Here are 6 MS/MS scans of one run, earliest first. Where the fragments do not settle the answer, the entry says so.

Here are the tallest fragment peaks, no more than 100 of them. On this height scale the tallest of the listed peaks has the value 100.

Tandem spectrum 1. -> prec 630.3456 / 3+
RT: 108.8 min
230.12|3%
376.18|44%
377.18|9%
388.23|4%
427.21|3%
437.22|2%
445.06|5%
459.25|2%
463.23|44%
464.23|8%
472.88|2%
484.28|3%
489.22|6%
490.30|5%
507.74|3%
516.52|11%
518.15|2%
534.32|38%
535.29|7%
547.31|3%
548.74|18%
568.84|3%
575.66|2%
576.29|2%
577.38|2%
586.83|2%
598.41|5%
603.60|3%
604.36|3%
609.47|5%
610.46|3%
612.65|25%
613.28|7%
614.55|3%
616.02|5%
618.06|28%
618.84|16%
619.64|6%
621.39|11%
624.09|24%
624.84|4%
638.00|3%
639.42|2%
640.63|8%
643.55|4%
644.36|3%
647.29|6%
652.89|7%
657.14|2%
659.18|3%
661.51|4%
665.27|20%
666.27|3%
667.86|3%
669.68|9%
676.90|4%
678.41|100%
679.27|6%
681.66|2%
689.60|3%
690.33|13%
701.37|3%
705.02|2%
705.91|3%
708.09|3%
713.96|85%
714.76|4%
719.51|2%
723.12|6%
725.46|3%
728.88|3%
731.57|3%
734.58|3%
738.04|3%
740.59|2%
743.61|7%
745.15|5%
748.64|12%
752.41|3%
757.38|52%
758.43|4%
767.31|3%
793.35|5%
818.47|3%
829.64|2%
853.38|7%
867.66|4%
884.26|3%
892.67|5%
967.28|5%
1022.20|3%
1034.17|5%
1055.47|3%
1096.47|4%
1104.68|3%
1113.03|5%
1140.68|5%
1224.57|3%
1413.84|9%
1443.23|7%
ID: [+229.1629]-FTVIYNEQMASK[+229.1629], probability 99%
Chemical formula: C80[13C]8H139N17[15N]2O24S
Precursor mass error: -1.1 ppm
Intensity explained: 57%
Explained peaks:
y1	376.18
y2	463.23
y2+i	464.23
y3	534.32
y3+i	535.29
b7²⁺	548.74
b8²⁺	612.65
y4-H2O	647.29
y4	665.27
y4+i	666.27
b9-H2O²⁺ or b9-NH3²⁺	669.68
b9²⁺	678.41
b4	690.33
b10²⁺	713.96
b11-H2O²⁺ or y11-NH3²⁺	748.64
b11²⁺ or y11²⁺	757.38
y5	793.35
b5	853.38
b7	1096.47
b8	1224.57

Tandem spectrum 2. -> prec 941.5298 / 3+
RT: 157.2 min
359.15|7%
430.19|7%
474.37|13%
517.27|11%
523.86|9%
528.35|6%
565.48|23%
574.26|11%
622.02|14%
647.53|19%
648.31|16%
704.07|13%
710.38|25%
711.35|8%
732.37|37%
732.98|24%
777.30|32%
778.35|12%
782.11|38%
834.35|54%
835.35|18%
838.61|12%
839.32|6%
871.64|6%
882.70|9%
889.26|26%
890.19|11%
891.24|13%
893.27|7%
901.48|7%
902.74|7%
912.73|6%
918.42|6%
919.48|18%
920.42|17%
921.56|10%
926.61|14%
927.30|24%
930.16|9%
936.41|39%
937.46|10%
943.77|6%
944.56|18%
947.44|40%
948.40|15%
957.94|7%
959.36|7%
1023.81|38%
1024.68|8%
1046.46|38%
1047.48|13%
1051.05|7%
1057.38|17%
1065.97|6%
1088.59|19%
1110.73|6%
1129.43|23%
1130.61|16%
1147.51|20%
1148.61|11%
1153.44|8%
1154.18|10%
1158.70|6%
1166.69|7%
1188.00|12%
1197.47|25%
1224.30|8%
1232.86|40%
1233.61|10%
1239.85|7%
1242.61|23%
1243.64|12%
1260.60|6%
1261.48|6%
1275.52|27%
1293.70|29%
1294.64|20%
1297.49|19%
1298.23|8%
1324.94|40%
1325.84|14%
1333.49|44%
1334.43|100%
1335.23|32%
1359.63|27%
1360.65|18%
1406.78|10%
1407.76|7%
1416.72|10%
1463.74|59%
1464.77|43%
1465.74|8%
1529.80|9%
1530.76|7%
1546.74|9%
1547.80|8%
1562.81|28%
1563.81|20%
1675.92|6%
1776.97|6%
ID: [+229.1629]-EASMEGIVTIVGLK[+229.1629]PETTYAVR, probability 99%
Chemical formula: C120[13C]8H214N28[15N]2O38S
Precursor mass error: +0.4 ppm
Intensity explained: 64%
Explained peaks:
b1	359.15
b2	430.19
b7²⁺	474.37
b3	517.27
b8²⁺	523.86
y9²⁺	647.53
y10²⁺	704.07
y6	710.38
y6+i	711.35
y11²⁺	732.37
b5	777.30
b5+i	778.35
y12²⁺	782.11
b6	834.35
b6+i	835.35
y13²⁺	838.61
y7	839.32
y14²⁺	889.26
y8-H2O	918.42
y8-NH3 or a7	919.48
y8	936.41
y8+i	937.46
b7	947.44
b7+i	948.40
y17²⁺	1023.81
b8	1046.46
b8+i	1047.48
b16²⁺	1057.38
y18²⁺	1088.59
b9-H2O	1129.43
b9-H2O+i	1130.61
b9	1147.51
b9+i	1148.61
y20²⁺	1197.47
y21²⁺	1232.86
b19²⁺	1239.85
b10-H2O	1242.61
b10-H2O+i	1243.64
b10	1260.60
y9	1293.70
y9+i	1294.64
b21²⁺	1324.94
b11	1359.63
b11+i	1360.65
y10	1406.78
y10+i	1407.76
b12	1416.72
y11	1463.74
y11+i	1464.77
b13	1529.80
b13+i	1530.76
y12	1562.81
y12+i	1563.81
y13	1675.92
y14	1776.97

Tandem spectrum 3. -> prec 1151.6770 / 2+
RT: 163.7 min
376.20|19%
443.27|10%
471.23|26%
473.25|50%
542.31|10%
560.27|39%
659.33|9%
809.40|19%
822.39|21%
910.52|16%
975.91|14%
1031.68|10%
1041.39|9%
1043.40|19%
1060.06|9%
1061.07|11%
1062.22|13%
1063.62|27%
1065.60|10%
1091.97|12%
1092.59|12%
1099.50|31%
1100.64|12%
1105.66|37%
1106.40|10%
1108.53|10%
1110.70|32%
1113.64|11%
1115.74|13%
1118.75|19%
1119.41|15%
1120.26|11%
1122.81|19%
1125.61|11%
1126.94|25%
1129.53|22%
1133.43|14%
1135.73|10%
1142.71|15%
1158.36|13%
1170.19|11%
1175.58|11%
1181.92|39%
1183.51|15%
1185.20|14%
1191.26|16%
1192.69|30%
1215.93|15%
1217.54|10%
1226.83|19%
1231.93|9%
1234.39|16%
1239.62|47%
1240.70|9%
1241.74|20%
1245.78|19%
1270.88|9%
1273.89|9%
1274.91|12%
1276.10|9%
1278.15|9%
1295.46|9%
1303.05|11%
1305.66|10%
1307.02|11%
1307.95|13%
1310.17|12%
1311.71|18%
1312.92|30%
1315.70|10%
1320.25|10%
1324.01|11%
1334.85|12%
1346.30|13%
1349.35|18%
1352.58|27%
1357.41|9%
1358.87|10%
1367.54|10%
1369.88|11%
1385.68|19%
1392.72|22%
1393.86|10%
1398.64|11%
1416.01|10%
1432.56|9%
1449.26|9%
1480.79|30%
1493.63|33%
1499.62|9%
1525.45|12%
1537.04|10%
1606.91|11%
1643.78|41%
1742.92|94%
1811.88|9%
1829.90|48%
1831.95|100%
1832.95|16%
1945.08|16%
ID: [+229.1629]-QLPQLTSLELQYVSPK[+229.1629], probability 99%
Chemical formula: C100[13C]8H178N22[15N]2O30
Precursor mass error: +1.9 ppm
Intensity explained: 48%
Explained peaks:
y1	376.20
a2	443.27
b2	471.23
y2	473.25
y3-H2O	542.31
y3	560.27
y4	659.33
b5	809.40
y5	822.39
b6	910.52
y7	1063.62
b8-H2O	1092.59
b8	1110.70
precursor-H2O²⁺	1142.71
y8-NH3	1175.58
y8	1192.69
b9	1239.62
b9+i	1240.70
y9	1305.66
b10	1352.58
y10	1392.72
y10+i	1393.86
b11	1480.79
y11	1493.63
y12	1606.91
b12	1643.78
b13	1742.92
b14-H2O	1811.88
b14	1829.90
y14	1831.95
y14+i	1832.95
y15	1945.08

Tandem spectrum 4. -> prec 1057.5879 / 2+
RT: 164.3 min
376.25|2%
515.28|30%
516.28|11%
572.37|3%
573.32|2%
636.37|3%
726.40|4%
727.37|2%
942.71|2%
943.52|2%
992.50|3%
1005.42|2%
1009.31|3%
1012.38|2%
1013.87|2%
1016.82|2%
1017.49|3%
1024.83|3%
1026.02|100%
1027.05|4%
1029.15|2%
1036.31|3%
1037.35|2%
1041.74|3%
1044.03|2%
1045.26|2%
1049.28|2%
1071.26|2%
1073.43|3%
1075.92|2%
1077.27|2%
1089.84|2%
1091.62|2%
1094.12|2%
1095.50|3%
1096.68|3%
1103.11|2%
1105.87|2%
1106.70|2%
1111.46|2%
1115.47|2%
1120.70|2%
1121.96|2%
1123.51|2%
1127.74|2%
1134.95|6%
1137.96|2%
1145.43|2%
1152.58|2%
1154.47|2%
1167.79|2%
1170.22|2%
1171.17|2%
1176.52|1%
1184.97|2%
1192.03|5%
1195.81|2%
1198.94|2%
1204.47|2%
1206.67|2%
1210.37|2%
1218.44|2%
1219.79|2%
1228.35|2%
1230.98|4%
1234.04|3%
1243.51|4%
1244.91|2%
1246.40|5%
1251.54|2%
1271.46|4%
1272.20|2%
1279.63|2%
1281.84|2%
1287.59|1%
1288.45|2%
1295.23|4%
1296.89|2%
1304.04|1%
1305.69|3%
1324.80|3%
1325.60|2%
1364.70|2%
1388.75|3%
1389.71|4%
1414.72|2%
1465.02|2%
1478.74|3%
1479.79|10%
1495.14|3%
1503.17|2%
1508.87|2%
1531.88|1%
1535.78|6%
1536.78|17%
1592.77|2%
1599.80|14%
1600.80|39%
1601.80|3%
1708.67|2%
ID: [+229.1629]-IGDPNPWLQIDLM[+15.9949]K[+229.1629], probability 90%
Chemical formula: C91[13C]8H158N20[15N]2O26S
Precursor mass error: -1.7 ppm
Intensity explained: 16%
Explained peaks:
y1	376.25
b3	515.28
b3+i	516.28
y3	636.37
b5	726.40
b7	1009.31
y9	1388.75
b11	1478.74
y11	1599.80

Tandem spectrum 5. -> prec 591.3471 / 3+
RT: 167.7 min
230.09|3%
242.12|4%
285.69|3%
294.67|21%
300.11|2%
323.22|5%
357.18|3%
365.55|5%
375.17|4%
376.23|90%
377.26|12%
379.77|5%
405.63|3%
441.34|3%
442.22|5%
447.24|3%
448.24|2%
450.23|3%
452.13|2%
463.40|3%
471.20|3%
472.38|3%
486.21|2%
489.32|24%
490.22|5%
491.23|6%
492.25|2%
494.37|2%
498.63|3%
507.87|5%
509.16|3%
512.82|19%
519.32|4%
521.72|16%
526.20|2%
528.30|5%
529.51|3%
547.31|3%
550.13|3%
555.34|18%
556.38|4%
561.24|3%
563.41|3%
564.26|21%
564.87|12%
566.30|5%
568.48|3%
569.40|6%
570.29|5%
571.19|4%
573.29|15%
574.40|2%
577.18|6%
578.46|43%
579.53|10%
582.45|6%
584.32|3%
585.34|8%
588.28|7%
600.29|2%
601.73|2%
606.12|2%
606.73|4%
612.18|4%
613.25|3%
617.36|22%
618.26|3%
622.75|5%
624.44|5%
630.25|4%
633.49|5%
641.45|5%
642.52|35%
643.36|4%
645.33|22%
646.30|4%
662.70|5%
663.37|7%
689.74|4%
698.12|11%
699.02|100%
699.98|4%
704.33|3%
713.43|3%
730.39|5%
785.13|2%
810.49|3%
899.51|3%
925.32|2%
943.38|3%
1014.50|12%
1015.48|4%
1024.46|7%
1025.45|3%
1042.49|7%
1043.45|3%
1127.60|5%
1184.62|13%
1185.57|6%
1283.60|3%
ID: [+229.1629]-LVLSWADLGPDK[+229.1629], probability 99%
Chemical formula: C77[13C]8H136N16[15N]2O22
Precursor mass error: -5.1 ppm
Intensity explained: 49%
Explained peaks:
y3²⁺	294.67
y1	376.23
y1+i	377.26
b2	442.22
y2	491.23
y2+i	492.25
b3	555.34
b3+i	556.38
b8²⁺	564.26
precursor-H2O³⁺	585.34
y3	588.28
b4	642.52
b4+i	643.36
y4	645.33
y4+i	646.30
b11²⁺	699.02
b5-H2O	810.49
b6	899.51
b7	1014.50
b7+i	1015.48
b8	1127.60
b9	1184.62
b9+i	1185.57

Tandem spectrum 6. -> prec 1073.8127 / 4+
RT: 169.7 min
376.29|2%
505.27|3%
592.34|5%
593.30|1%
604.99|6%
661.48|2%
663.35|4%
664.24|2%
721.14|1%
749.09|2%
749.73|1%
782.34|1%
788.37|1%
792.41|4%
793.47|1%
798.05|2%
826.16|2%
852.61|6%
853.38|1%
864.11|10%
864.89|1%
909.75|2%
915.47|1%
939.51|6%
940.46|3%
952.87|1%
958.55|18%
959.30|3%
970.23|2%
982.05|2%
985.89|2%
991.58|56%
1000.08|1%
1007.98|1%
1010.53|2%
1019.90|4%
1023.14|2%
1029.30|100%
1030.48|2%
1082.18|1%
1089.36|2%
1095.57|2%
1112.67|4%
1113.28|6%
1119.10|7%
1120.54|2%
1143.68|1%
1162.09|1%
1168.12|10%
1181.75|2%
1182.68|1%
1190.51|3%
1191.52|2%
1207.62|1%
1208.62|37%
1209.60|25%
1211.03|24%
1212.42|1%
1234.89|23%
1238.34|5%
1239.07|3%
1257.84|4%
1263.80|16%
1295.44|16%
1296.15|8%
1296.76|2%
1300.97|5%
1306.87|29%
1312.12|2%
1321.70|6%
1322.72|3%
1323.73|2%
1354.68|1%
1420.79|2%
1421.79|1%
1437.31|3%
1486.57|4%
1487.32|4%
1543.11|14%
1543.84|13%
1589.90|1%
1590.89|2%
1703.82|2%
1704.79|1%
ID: [+229.1629]-LGTIRPSSSVMNM[+15.9949]HEIYTVLNPGEVLPTAFEASEK[+229.1629], probability 50% or [+229.1629]-LGTIRPSSSVM[+15.9949]NMHEIYTVLNPGEVLPTAFEASEK[+229.1629], probability 45%
Localization is not certain.
Explained peaks (first sequence):
y1	376.29
y2	505.27
y3	592.34
y3+i	593.30
y9²⁺	604.99
y4	663.35
y4+i	664.24
y5	792.41
y5+i	793.47
y14²⁺	852.61
b21³⁺	864.11
y6	939.51
y6+i	940.46
b24³⁺	958.55
b25³⁺	991.58
b26³⁺	1029.30
y9-H2O	1190.51
y9-H2O+i	1191.52
y9	1208.62
y9+i	1209.60
b31³⁺	1211.03
b20²⁺	1238.34
b33³⁺	1263.80
b21²⁺	1295.44
y10	1321.70
y10+i	1322.72
y11	1420.79
y11+i	1421.79
b25²⁺	1486.57
b26²⁺	1543.11

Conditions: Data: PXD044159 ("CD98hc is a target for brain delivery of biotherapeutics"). Source organism: Homo sapiens. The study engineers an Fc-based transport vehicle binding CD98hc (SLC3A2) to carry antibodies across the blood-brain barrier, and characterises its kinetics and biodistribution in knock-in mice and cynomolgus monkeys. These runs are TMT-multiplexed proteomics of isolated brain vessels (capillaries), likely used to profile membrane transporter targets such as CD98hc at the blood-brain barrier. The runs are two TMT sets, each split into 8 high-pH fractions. The digesting enzyme was trypsin. The mass spectrometer used was Orbitrap Fusion, with CID as the fragmentation method. The fragment scans are low resolution (about ±0.5 m/z).